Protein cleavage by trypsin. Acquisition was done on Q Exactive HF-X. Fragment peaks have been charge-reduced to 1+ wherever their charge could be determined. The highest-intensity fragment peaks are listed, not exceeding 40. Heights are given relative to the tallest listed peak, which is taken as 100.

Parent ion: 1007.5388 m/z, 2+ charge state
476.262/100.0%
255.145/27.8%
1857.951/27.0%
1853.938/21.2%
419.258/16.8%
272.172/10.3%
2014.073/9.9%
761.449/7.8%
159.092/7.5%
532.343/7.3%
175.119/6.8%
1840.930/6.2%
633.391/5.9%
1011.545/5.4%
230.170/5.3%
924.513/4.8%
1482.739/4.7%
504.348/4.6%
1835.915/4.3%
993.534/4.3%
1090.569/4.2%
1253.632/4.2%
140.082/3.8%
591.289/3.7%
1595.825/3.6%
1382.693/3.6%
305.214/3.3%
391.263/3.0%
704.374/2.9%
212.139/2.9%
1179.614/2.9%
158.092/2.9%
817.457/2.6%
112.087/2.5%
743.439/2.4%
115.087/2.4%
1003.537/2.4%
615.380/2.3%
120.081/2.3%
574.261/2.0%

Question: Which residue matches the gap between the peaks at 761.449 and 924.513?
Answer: The step is 163.064; tyrosine (Y) has residue mass 163.063 and matches it.

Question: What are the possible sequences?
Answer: [TMTpro]-NLTQYSWLLDGFPR, 99%

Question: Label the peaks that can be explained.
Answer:
y1+: 175.12
y2+: 272.17
y4+: 476.26
y5+: 591.29
y6+: 704.37
y7+: 817.46
y8+: 1003.54
y9+: 1090.57
y10+: 1253.63
y12+: 1482.74
b1+: 419.26
b2+: 532.34
b3+: 633.39
b4+: 761.45
b5+: 924.51
b6+: 1011.55
y1-NH3+: 158.09
y2-NH3+: 255.15
y5-NH3+: 574.26
b3-H2O+: 615.38
b4-H2O+: 743.44
b6-H2O+: 993.53
b7-H2O+: 1179.61
a1+: 391.26
a2+: 504.35
prec+: 2014.07
immonium R-NH3: 112.09
immonium F: 120.08
immonium W: 159.09
intact tag: 305.21

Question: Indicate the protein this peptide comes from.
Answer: GTP:AMP phosphotransferase AK3, mitochondrial (AK3, Q9UIJ7), residues 81 to 94.